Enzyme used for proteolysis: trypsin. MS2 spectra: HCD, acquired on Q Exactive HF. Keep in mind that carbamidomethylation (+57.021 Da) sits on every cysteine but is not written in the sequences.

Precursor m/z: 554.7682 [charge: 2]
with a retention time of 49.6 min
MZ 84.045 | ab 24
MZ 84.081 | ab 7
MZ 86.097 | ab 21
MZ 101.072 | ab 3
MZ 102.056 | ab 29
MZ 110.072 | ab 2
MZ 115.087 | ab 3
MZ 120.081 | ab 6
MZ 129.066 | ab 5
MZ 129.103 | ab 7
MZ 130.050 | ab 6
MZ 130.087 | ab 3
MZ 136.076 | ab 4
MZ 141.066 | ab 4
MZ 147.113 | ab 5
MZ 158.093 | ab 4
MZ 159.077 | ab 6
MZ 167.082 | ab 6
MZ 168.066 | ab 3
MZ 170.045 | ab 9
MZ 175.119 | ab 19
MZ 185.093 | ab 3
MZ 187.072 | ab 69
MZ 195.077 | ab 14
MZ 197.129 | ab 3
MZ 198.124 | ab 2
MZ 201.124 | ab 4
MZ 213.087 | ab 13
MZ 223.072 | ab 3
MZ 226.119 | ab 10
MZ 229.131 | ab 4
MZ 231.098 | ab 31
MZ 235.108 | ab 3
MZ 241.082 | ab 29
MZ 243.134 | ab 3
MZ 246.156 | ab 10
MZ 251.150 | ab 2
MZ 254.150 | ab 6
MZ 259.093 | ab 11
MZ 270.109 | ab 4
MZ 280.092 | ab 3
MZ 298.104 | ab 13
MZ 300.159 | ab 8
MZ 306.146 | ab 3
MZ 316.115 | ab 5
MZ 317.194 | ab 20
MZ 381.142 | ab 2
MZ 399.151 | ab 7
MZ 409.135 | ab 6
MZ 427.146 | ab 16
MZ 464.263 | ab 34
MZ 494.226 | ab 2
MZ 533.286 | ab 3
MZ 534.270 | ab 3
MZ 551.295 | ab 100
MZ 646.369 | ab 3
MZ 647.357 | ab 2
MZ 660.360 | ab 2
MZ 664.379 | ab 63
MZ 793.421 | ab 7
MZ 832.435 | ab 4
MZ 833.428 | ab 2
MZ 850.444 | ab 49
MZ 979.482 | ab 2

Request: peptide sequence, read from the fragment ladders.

Since the precursor at m/z 554.7682 has charge 2+, its neutral mass is 1107.522 Da.

y ladder (C-terminus first), start = water + proton (19.018):
y1 175.119: +156.101 = R
y2 246.156: +71.037 = A
y3 317.194: +71.038 = A
y4 464.263: +147.069 = F
y5 551.295: +87.032 = S
y6 664.379: +113.084 = L/I
y7 793.421: +129.042 = E
y8 850.444: +57.023 = G
y9 979.482: +129.038 = E
End of the y ladder to MH+: 129.05 = E

Take a proton (1.007) as the start and read the b series from the N-terminus:
b2 259.093: +258.086 = possibly E + E
b3 316.115: +57.022 = G

The peptide assignment is EEGELSFAAR, for which the calculated mass is 1107.520 Da. The masses do not tell L from I, so that choice is not read from the ladders.

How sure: 99%
Annotation:
175.119,y1
246.156,y2
317.194,y3
464.263,y4
551.295,y5
664.379,y6
793.421,y7
850.444,y8
979.482,y9
259.093,b2
316.115,b3
158.093,y1-NH3
229.131,y2-NH3
533.286,y5-H2O
534.270,y5-NH3
646.369,y6-H2O
647.357,y6-NH3
832.435,y8-H2O
241.082,b2-H2O
298.104,b3-H2O
427.146,b4-H2O
102.056,a1
231.098,a2
159.077,int(EG-CO)
187.072,int(EG)
201.124,int(LS)
235.108,int(SF)
243.134,int(EL)
306.146,int(SFA)
84.045,imm E-H2O
86.097,imm L/I
120.081,imm F